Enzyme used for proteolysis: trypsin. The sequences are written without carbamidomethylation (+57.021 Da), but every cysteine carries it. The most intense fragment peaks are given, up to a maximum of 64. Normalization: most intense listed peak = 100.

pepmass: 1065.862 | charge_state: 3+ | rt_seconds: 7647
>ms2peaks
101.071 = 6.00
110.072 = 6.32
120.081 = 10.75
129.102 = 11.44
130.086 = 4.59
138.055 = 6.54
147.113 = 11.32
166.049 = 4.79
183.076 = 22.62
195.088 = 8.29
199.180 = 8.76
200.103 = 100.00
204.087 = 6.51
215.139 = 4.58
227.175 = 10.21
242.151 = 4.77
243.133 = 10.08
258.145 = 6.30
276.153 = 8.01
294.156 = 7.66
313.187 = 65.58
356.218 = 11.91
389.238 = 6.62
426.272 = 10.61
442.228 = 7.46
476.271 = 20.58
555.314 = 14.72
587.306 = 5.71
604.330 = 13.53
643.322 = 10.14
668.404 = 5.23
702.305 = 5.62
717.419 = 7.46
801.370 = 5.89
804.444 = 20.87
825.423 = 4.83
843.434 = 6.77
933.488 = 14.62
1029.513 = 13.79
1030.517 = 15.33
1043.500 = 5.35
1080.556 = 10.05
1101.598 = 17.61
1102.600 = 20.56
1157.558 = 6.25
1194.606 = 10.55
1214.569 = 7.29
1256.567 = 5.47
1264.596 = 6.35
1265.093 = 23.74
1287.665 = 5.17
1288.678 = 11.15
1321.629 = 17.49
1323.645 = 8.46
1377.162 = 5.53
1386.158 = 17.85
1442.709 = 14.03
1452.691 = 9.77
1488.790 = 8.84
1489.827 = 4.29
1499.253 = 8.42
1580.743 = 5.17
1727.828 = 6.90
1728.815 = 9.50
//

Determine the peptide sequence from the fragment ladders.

The precursor ion (m/z 1065.862, charge 3+) has a neutral mass of 3194.564 Da.

y series, reading in from the C-terminus, initial value water plus a proton (19.018):
y1 147.113: +128.095 = K
y2 276.153: +129.040 = E
y3 389.238: +113.085 = L/I
y4 476.271: +87.033 = S
y5 604.330: +128.059 = Q
y6 717.419: +113.089 = L/I
y7 804.444: +87.025 = S
y8 933.488: +129.044 = E
y9 1080.556: +147.068 = F
y10 1194.606: +114.050 = N
y11 1323.645: +129.039 = E
y12 1452.691: +129.046 = E
y13 1580.743: +128.052 = Q
y14 1727.828: +147.085 = F
Beyond the last y ion, up to the whole peptide (MH+): 1467.74 = a stretch of undetermined residues

b ions, from the N-terminus, starting at a proton (1.007):
b2 200.103: +199.096 = a gap consistent with A + Q
b3 313.187: +113.084 = L/I
b4 426.272: +113.085 = L/I
b5 555.314: +129.042 = E
b6 668.404: +113.090 = L/I

Joining the ladders at b 668.404 and y 1727.828: 800.35 = a stretch of undetermined residues

So far the sequence reads [199.096 Da]LLEL[800.35 Da]FQEENFESLQSLEK, with masses in place of the unread parts. I and L are not distinguished.

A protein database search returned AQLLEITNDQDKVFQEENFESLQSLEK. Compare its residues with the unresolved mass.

199.096 = AQ (calculated 199.096)
800.35 = TNDQDKV (calculated 800.366)
Its calculated mass is 3194.562 Da, and the precursor gives 3194.564.

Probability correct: 0.99
Peak labels: 101.071 [immonium Q], 120.081 [immonium F], 129.102 [y1-H2O], 130.086 [y1-NH3], 147.113 [y1], 183.076 [b2-NH3], 199.180 [internal LL-CO], 200.103 [b2], 215.139 [internal IT], 227.175 [internal LL], 242.151 [internal QL], 243.133 [internal LE], 258.145 [y2-H2O], 276.153 [y2], 294.156 [y5-NH3(2+)], 313.187 [b3], 356.218 [internal LLE], 389.238 [y3], 426.272 [b4], 476.271 [y4], 555.314 [b5], 587.306 [y5-NH3], 604.330 [y5], 668.404 [b6], 717.419 [y6], 804.444 [y7], 933.488 [y8], 1080.556 [y9], 1194.606 [y10], 1264.596 [y21(2+)], 1323.645 [y11], 1452.691 [y12], 1580.743 [y13], 1727.828 [y14]
Further peaks fit a co-eluting peptide: HGVSYVSLWPGLVQTEMVK (2+, m/z 1065.56): 195.088 [b2], 643.322 [b6], 843.434 [b8], 1029.513 [b9], 1101.598 [y10]